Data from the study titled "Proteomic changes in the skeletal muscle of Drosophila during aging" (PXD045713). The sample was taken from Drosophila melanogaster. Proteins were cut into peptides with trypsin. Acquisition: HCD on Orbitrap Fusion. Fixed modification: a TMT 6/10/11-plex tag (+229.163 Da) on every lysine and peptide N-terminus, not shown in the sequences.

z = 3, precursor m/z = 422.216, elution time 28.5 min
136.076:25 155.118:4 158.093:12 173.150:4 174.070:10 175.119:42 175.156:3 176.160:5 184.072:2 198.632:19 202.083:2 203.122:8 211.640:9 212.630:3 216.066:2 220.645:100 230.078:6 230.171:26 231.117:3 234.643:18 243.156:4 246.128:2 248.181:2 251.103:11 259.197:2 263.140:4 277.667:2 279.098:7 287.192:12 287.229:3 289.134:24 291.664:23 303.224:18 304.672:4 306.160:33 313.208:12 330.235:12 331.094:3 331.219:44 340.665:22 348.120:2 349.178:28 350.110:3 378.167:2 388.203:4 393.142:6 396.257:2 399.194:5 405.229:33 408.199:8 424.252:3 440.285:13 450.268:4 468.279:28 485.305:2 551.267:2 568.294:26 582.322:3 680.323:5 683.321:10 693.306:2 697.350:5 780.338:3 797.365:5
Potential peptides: {"THNDYVMR": "99%"}
Mods: only the fixed ones
Molecular formula: C51[13C]4H86N15[15N]O16S
Intensity explained: 67%
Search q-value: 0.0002
Precursor neutral mass: 1263.626 Da
Order taken from the database: none
Fragment ions: imm. Y 136.076; y1-NH3 158.093; y1 175.119; int(ND-CO) 202.083; int(VM-CO) 203.122; int(ND) 230.078; tag ion 230.171; int(VM) 231.117; b2++ 234.643; int(DY-CO) 251.103; int(YV) 263.140; int(DY) 279.098; y2-NH3 289.134; b3++ 291.664; a1 303.224; y2 306.160; b1 331.219; b4-NH3++ 340.665; b4++ 349.178; int(DYV) 378.167; y3-NH3 388.203; int(NDY) 393.142; y3 405.229; a2 440.285; b2-H2O 450.268; b2 468.279; y4-NH3 551.267; y4 568.294; b3 582.322; b4-NH3 680.323; y5 683.321; b4 697.350; y6-NH3 780.338; y6 797.365